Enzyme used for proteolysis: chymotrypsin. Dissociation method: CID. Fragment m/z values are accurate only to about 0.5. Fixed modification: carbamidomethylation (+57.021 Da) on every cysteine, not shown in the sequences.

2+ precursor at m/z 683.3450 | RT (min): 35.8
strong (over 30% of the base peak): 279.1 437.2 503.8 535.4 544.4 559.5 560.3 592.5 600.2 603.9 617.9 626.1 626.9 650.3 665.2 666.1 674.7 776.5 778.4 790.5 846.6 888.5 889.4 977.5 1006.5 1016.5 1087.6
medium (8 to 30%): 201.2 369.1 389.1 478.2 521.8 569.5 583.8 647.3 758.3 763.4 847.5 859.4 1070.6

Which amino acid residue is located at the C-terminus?
Leucine or isoleucine (L/I)

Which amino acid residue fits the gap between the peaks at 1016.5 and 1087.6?
The separation is 71.1, consistent with alanine (A) at residue mass 71.0.

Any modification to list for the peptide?
None to report.

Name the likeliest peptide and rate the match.
DLCAQKGDKAFL - 0.99

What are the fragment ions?
a2 201.2 | y2 279.1 | b3 389.1 | y4 478.2 | b10(2+) 544.4 | y10(2+) 569.5 | b11(2+) 617.9 | y11(2+) 626.1 | y6 650.3 | y7 778.4 | y9 977.5 | b9 1016.5 | b10-NH3 1070.6 | b10 1087.6

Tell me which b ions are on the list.
b3, b9, b10 and b11.

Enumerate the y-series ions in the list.
y2, y4, y6, y7, y9, y10 and y11.

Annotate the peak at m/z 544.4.
The peak at m/z 544.4 belongs to b10(2+), i.e. the first 10 residues (DLCAQKGDKA), charge 2+.